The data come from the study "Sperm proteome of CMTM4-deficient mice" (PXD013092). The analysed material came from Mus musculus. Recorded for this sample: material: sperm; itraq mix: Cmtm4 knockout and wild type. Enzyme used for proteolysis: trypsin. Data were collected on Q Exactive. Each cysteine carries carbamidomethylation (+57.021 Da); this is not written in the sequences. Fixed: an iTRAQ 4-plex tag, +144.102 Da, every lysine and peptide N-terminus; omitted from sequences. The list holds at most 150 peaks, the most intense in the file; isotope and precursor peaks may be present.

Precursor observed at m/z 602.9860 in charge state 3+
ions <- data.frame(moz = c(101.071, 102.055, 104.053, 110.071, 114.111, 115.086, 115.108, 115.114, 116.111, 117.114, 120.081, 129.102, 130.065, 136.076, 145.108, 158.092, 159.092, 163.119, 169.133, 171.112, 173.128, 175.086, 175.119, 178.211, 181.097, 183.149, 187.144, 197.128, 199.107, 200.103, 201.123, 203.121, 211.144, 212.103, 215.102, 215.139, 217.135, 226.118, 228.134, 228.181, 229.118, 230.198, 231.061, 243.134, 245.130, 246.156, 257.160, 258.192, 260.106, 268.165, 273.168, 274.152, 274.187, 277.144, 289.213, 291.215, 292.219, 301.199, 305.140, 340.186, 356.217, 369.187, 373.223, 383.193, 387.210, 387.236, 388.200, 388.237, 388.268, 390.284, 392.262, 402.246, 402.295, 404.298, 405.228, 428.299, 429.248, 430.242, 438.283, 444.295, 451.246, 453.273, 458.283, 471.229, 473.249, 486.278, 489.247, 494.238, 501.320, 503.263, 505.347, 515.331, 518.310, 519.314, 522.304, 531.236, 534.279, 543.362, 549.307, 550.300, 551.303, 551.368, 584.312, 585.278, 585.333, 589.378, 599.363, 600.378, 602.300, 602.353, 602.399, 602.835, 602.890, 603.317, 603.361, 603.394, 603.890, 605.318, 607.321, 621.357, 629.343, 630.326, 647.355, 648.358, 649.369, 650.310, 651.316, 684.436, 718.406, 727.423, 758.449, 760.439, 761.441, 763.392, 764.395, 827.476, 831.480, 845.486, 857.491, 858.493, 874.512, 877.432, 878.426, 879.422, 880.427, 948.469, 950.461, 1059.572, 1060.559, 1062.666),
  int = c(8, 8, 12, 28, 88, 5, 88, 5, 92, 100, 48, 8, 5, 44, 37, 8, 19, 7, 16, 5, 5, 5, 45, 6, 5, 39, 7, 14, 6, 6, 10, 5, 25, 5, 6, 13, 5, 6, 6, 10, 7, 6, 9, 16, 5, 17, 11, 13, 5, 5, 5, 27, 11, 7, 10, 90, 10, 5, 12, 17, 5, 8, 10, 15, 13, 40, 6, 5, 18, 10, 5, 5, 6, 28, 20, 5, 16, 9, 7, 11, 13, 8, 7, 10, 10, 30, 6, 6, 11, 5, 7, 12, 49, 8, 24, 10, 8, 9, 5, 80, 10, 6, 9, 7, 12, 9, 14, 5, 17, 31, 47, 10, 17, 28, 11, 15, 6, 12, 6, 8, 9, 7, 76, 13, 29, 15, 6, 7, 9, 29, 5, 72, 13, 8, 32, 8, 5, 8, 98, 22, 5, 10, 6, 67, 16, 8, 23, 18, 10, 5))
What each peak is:
175.119: y1 +R
274.187: y2 +V
405.228: y3 +M
518.310: y4 +L
647.355: y5 +E
760.439: y6 +L
857.491: y7 +P
429.248: y7 2+
274.152: b1 +E
387.236: b2 +L
550.300: b3 +Y
649.369: b4 +V
764.395: b5 +D
879.422: b6 +D
950.461: b7 +A
158.092: y1-NH3
257.160: y2-NH3
388.200: y3-NH3
629.343: y5-H2O
630.326: y5-NH3
246.156: a1
522.304: a3
183.149: int(PL-CO)
211.144: int(PL)
215.102: int(VD)
215.139: int(LE-CO)
217.135: int(LM-CO)
231.061: int(DD)
243.134: int(LE)
245.130: int(LM)
340.186: int(PLE)
356.217: int(LEL)
453.273: int(PLEL)
584.312: int(PLELM)
102.055: imm(E)
104.053: imm(M)
136.076: imm(Y)
145.108: whole tag
114.111: reporter
115.108: reporter
115.114: reporter
116.111: reporter
117.114: reporter
388.237: b2 isotope
519.314: y4 isotope
551.303: b3 isotope
648.358: y5 isotope
761.441: y6 isotope
858.493: y7 isotope
880.427: b6 isotope
Best match: ELYVDDAPLELMVR
P(correct): 0.99
Modifications: only the fixed ones
Chemical formula: C78[13C]3H131N18[15N]O25S
Precursor error: +0.4 ppm
Explained intensity: 56%
Cleavages seen: 13 of 13
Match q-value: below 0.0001
Protein match: Nuclear pore membrane glycoprotein 210-like (Nup210l, Q9D2F7)
Position in protein: 135-148
Measured neutral mass: 1805.936 Da
Residues the ladder does not order: none